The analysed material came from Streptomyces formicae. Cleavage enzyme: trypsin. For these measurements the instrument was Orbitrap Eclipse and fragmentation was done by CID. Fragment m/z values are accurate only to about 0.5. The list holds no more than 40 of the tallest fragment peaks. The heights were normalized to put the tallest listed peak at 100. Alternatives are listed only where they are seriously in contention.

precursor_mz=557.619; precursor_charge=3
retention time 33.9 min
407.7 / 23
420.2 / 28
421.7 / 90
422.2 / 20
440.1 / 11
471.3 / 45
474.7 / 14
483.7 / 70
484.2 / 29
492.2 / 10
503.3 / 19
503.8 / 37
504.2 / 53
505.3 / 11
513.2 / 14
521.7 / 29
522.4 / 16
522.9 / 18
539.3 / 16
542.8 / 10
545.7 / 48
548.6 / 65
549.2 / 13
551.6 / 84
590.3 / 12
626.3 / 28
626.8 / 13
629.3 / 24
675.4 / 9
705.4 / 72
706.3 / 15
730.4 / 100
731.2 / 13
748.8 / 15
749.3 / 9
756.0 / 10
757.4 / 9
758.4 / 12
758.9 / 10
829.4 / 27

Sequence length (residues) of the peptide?
12 residues in total.

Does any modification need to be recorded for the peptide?
Yes, as follows: a TMTpro tag on the N-terminus.

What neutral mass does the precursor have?
With 1.00728 as the proton mass, (m/z − 1.00728) × 3 = 1669.835 Da.

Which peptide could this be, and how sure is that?
1. (+304.21)-DVADHVTHTSER (99%)

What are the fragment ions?
420.2,b1
421.7,b5++
471.3,b6++
483.7,y8++
492.2,y4
521.7,b7++
551.6,p-H2O+++
590.3,b3 or b8++
626.3,y11++
629.3,y5
705.4,b4
706.3,b4 isotope
730.4,y6
731.2,y6 isotope
748.8,b11++
829.4,y7

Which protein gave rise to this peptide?
Magnesium and cobalt transport protein CorA (KY5_6508c, A0A291QJ44), residues 284 to 295 (other genes whose proteins hold it: 1).

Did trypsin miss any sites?
None present.

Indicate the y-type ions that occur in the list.
y4, y5, y6, y7, y8 and y11.